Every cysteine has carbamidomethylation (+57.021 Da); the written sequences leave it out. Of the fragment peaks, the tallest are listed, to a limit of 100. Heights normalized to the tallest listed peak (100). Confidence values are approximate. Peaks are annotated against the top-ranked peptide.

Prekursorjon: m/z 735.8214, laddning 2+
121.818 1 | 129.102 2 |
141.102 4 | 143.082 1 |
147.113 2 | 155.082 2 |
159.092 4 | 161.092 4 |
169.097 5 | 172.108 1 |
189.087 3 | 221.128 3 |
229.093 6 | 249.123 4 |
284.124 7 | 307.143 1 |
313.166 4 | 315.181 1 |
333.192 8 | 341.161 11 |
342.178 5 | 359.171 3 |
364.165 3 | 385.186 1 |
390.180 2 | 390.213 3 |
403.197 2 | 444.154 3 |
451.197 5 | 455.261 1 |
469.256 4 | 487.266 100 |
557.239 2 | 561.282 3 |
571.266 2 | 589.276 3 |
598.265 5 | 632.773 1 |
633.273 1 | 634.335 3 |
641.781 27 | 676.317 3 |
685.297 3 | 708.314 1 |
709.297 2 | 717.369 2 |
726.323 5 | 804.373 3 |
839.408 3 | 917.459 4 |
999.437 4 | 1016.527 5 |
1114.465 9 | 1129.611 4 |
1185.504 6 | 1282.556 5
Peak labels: 147.113 = y1, 307.143 = y2, 364.165 = y3, 451.197 = y4, 598.265 = y5, 726.323 = y6, 839.408 = y7, 999.437 = y8, 1114.465 = y9, 1185.504 = y10, 1282.556 = y11, 641.781 = y11^2, 685.297 = y12^2, 189.087 = b2, 129.102 = y1-H2O, 708.314 = y6-H2O, 709.297 = y6-NH3, 632.773 = y11-H2O^2, 633.273 = y11-NH3^2, 161.092 = a2, 284.124 = int PAD, 444.154 = int PADC, 557.239 = int PADCI
Peptide: TSPADCIQFSGCK (99%)
Mods: only the fixed ones; Molecular formula: C60H95N17O22S2; Calculated mass: 1469.6279 Da; Mass error: +0.2 ppm; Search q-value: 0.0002; Taxon: Phaffia rhodozyma; Observed mass: 1469.628 Da

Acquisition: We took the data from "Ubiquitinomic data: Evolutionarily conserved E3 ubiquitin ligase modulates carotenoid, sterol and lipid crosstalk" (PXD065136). Species sampled: Phaffia rhodozyma. Recorded for this sample: strain: CBS 6938; genotype: wild type; material: cells; time: 12 h culture; extract: K-ε-GG ubiquitin remnant peptide enrichment. enzyme=trypsin. Fragmentation: HCD; instrument: Q Exactive HF-X.